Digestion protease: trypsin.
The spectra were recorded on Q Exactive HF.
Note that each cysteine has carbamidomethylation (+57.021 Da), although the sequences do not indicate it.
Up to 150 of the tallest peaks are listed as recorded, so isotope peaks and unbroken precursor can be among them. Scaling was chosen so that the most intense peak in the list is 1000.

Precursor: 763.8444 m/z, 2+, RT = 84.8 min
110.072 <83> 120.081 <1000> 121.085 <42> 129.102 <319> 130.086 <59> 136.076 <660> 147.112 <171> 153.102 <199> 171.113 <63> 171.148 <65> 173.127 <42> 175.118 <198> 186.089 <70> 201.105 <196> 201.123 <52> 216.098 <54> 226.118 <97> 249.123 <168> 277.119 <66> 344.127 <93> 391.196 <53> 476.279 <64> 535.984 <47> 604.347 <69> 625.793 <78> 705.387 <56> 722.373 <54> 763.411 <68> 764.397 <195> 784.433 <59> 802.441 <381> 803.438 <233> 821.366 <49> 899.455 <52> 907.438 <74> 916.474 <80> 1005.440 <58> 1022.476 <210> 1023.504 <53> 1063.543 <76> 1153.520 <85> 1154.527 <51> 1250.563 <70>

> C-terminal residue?
The residue is lysine (K).

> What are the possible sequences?
FEPMDANGEELFK
Chance of being right: 0.99

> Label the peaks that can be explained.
{"120.081": "imm(F)", "129.102": "y1-18", "1022.476": "y9", "147.112": "y1", "249.123": "a2", "344.127": "int. PMD", "1153.520": "y10", "625.793": "y11^2+", "907.438": "y8", "1250.563": "y11", "277.119": "b2", "130.086": "y1-17", "1005.440": "y9-17", "722.373": "y6", "1154.527": "y10 13C", "121.085": "imm(F) 13C"}

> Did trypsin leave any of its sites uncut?
No, none.

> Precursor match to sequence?
m/z calculated: 763.8452. Resulting error: -1.1 ppm.

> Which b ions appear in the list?
b2.